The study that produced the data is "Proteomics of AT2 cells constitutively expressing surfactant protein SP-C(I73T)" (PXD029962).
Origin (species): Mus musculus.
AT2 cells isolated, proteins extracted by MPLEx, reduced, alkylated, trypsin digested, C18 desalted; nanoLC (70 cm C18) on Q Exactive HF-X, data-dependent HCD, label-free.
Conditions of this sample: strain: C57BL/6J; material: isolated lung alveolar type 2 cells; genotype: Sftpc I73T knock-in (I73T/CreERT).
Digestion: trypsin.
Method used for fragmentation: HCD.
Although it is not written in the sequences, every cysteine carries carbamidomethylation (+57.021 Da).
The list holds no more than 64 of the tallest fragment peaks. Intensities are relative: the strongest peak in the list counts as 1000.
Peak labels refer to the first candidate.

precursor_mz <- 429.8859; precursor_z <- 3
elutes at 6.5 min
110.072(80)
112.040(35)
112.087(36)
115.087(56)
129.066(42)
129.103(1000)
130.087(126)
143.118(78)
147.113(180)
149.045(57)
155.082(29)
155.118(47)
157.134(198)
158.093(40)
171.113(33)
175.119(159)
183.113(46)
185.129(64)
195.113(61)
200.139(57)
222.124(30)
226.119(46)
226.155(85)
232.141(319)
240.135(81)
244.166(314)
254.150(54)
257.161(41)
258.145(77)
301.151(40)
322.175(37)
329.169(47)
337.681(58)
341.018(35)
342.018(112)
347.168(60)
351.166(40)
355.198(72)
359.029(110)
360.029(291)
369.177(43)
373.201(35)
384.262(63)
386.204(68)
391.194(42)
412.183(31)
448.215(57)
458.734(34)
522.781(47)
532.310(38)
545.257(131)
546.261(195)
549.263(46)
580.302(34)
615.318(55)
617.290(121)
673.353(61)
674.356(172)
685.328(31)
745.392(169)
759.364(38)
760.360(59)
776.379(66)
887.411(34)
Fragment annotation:
112.087 → immonium R-NH3
158.093 → y1-NH3
175.119 → y1
232.141 → y2
347.168 → y3
448.215 → y4
458.734 → y8++
522.781 → y9++
549.263 → y5
760.360 → y7
ID: [Acetyl]-SNKRPNTTDGR (confidence 90%)
Modified residues: acetylation on the N-terminus
Formula: C50H86N20O20
Error: +2.4 ppm
Intensity explained: 14%
Cleavages seen: 8 of 10
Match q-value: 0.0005
Residues whose order the peaks leave open: S1-N2, P5-N6